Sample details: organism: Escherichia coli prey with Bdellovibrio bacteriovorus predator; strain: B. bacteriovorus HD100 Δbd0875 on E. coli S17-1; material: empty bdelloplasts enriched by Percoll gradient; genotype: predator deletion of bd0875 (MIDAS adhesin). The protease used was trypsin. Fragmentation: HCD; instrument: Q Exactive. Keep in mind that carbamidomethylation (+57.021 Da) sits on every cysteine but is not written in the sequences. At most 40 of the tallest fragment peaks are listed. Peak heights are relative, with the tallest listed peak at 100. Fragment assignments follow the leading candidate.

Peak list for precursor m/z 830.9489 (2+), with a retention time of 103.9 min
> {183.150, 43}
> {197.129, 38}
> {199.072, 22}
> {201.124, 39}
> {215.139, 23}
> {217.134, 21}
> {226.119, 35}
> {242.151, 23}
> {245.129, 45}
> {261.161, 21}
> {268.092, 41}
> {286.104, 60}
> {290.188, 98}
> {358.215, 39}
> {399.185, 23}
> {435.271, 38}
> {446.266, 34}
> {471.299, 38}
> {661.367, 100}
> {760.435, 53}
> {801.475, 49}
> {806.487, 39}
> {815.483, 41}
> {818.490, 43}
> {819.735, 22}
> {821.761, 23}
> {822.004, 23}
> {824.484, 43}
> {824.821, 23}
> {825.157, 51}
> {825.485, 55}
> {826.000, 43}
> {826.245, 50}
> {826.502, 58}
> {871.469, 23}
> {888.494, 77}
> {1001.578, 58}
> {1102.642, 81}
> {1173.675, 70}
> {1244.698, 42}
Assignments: 435.271 y3 +LFR, 661.367 y5 +PE, 760.435 y6 +V, 888.494 y7 +Q, 1001.578 y8 +I, 1244.698 y11 +AAT, 871.469 y7-NH3, 199.072 b2-H2O, 286.104 b3-H2O, 399.185 b4-H2O
Leading candidate: DTSLAATIQVPELFR
ID confidence: 0.99
Modified residues: none | Elemental formula: C74H121N19O24 | Matched intensity: 28% | Bond coverage: 6 of 14 | Observed mass: 1659.883 Da | Order taken from the database: D1-L4, A5-T7, P11-E12, L13-R15